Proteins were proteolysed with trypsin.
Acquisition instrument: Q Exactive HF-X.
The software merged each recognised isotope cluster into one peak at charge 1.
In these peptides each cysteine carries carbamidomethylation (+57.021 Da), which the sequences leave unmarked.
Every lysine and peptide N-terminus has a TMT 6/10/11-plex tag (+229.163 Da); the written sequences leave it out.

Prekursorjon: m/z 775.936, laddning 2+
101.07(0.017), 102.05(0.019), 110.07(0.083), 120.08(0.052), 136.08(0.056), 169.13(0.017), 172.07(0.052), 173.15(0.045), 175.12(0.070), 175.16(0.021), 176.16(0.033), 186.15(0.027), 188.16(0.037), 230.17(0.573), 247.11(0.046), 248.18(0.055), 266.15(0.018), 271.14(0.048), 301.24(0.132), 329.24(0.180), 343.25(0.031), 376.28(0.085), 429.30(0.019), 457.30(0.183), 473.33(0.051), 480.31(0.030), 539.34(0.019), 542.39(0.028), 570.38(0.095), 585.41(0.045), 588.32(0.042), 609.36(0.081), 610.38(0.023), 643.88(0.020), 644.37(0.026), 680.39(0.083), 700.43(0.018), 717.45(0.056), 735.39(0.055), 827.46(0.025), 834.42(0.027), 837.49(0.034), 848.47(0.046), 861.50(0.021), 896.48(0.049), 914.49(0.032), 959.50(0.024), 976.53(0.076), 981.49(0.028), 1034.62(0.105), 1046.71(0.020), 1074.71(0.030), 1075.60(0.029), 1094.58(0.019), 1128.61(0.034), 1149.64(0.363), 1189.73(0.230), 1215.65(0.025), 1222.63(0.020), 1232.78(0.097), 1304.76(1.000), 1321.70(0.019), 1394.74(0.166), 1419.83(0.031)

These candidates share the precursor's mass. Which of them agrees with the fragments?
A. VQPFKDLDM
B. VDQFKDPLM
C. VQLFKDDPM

Option C. Matched b and y ions stand at 4 for A, 2 for B and 12 for C.

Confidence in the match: 0.99
Labelled peaks: y_2 (247.11) | y_5 (834.42) | y_6 (981.49) | y_7 (1094.58) | y_8 (1222.63) | b_1 (329.24) | b_2 (457.30) | b_3 (570.38) | b_4 (717.45) | b_5 (1074.71) | b_6 (1189.73) | b_7 (1304.76) | b_7-H2O^2 (643.88) | b_7-NH3^2 (644.37) | a_1 (301.24) | a_2 (429.30) | a_3 (542.39) | a_5 (1046.71) | internal-KDD (588.32) | internal-FKDD (735.39) | imm Q (101.07) | imm F (120.08) | cleaved tag (230.17)